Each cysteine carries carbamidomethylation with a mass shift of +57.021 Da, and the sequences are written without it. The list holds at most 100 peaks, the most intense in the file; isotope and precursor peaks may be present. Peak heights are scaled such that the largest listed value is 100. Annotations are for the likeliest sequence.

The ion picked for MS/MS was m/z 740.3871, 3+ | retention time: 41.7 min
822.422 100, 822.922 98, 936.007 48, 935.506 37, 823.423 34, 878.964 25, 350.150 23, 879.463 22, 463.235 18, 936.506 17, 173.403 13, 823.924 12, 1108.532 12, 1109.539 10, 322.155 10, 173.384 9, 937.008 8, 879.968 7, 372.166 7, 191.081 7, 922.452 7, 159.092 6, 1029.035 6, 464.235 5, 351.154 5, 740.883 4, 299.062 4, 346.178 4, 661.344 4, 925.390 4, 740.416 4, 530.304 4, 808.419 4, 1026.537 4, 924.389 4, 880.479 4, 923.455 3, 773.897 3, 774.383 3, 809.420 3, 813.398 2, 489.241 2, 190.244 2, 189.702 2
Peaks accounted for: 822.422 [y(15)²⁺]; 822.922 [y(15)²⁺ iso1]; 936.007 [y(17)²⁺ iso1]; 935.506 [y(17)²⁺]; 823.423 [y(15)²⁺ iso2]; 878.964 [y(16)²⁺]; 350.150 [b(2)]; 879.463 [y(16)²⁺ iso1]; 463.235 [b(3)]; 936.506 [y(17)²⁺ iso2]; 823.924 [y(15)²⁺ iso3]; 322.155 [a(2)]; 937.008 [y(17)²⁺ iso3]; 879.968 [y(16)²⁺ iso2]; 159.092 [imm(W)]; 464.235 [b(3) iso1]; 351.154 [b(2) iso1]; 773.897 [y(14)²⁺]
Interpretation: YWLLPSSGELGAPICFRPR - weak, 60%
Observed mass: 2218.139 Da

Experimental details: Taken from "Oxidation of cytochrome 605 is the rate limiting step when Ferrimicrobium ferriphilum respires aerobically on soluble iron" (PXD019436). The sample derives from Ferrimicrobium acidiphilum DSM 19497. Sample conditions: run type: fraction series; strain: DSM 19497; material: cells; fraction: basic reverse phase fraction 06. The sample was digested using trypsin. The peptide ions were fragmented by HCD; the mass spectrometer was Orbitrap Fusion.